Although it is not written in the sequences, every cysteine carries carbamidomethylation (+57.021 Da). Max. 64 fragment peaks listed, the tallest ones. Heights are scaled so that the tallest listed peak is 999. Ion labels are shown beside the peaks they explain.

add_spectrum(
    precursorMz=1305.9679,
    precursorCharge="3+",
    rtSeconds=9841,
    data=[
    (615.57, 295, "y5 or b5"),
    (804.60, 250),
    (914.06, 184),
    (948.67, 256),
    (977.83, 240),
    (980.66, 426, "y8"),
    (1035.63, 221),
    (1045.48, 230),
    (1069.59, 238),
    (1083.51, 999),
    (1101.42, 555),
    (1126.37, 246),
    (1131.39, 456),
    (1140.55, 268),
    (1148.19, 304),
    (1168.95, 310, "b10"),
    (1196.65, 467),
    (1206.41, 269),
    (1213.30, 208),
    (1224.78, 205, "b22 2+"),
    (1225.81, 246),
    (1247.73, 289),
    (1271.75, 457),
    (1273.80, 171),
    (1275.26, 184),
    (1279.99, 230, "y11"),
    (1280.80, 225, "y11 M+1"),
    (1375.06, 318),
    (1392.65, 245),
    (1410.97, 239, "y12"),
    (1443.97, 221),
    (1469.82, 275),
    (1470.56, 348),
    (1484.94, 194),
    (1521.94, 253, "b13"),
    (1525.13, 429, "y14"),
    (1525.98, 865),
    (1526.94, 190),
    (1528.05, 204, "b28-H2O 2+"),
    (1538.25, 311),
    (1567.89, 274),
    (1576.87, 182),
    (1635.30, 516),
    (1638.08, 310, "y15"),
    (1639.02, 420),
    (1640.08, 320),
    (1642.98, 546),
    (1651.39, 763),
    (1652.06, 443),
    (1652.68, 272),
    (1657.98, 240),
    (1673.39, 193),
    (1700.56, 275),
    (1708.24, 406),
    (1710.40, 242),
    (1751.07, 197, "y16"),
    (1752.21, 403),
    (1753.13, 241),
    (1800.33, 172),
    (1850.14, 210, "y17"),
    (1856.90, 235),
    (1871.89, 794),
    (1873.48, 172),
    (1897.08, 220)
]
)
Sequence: LQEEDPTFHAHTDEETGQVIIGGMGELHLDILVDR at M+1 [uncertain, 45%] or LQEEDPTFHAHTDEETGQ(deam)VIIGGMGELHLDILVDR [outside chance, 25%] or LQ(deam)EEDPTFHAHTDEETGQVIIGGMGELHLDILVDR [outside chance, 10%]

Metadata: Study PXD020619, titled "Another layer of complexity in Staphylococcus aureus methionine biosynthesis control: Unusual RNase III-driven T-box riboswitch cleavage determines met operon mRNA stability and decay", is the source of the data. The sample was taken from Staphylococcus aureus subsp. aureus str. Newman. Digestion of the proteins employed trypsin. Fragmentation mode: CID. The fragment scans are low resolution (about ±0.5 m/z).